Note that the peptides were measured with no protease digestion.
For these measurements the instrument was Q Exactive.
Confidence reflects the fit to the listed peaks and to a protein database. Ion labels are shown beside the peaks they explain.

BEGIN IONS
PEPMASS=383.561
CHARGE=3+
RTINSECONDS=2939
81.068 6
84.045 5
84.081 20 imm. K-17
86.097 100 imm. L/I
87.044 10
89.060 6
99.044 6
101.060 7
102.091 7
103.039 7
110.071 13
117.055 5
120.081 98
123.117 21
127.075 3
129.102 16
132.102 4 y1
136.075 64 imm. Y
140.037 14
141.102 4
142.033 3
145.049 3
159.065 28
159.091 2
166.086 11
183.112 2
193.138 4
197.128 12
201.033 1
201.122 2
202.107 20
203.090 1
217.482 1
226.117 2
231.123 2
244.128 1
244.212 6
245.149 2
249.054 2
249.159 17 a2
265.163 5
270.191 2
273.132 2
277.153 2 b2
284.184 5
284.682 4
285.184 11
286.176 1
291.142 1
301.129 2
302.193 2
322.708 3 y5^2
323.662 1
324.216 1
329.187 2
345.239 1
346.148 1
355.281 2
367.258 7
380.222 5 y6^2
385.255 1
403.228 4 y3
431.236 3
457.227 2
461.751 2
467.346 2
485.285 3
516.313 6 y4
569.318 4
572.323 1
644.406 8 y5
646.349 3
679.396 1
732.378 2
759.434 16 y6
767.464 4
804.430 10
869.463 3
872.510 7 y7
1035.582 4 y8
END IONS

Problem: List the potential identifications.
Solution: IYLDKIRDL
Probability: 99%

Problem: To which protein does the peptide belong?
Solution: Kinesin-1 heavy chain (KIF5B, P33176), residues 137 to 145; it is shared, with other genes numbering 2.

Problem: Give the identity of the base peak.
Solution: At m/z 86.097: imm. L/I, corresponding to the immonium ion of leucine or isoleucine.

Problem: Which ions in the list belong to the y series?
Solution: y1, y3, y4, y5, y6, y7 and y8.

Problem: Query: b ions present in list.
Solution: b2.